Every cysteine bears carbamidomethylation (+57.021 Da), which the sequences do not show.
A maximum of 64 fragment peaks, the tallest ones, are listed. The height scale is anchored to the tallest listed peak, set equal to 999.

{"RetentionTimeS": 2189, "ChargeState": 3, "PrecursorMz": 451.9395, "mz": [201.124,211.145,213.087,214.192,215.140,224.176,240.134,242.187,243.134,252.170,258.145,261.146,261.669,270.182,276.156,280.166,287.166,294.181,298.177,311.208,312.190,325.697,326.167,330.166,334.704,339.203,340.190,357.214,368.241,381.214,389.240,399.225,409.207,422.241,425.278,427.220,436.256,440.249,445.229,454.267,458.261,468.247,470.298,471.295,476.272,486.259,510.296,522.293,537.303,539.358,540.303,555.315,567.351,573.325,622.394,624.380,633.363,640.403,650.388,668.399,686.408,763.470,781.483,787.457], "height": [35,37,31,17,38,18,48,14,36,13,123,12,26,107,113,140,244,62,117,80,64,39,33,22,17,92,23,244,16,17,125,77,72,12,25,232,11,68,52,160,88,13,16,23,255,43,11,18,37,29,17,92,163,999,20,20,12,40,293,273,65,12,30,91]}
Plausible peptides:
#1 KLDPITIPSLEK 99%
Modified residues: none; Formula: C62H108N14O19; Intensity explained: 85%; Order not shown by the fragments: K1-L2, E11-K12
Annotated peaks: 276.16 -> y2 +EK | 389.24 -> y3 +L | 476.27 -> y4 +S | 573.33 -> y5 +P | 287.17 -> y5++ | 686.41 -> y6 +I | 787.46 -> y7 +T | 242.19 -> b2 +KL | 357.21 -> b3 +D | 454.27 -> b4 +P | 567.35 -> b5 +I | 668.40 -> b6 +T | 334.70 -> b6++ | 781.48 -> b7 +I | 258.15 -> y2-H2O | 458.26 -> y4-H2O | 555.32 -> y5-H2O | 224.18 -> b2-H2O | 339.20 -> b3-H2O | 340.19 -> b3-NH3 | 436.26 -> b4-H2O | 650.39 -> b6-H2O | 325.70 -> b6-H2O++ | 763.47 -> b7-H2O | 214.19 -> a2 | 539.36 -> a5 | 640.40 -> a6 | 201.12 -> internal SL | 211.15 -> internal PI | 213.09 -> internal DP | 215.14 -> internal IT | 243.13 -> internal LE | 280.17 -> internal IPS-H2O | 294.18 -> internal PIT-H2O | 298.18 -> internal IPS | 312.19 -> internal PIT | 330.17 -> internal SLE | 399.23 -> internal TIPS | 425.28 -> internal PITI | 427.22 -> internal DPIT

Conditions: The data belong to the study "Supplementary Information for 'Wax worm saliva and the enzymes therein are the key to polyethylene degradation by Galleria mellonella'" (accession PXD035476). Species sampled: Galleria mellonella. Experimental condition: material: saliva; time: larva; medium: beeswax. The sample was digested using trypsin. Recorded on Q Exactive HF.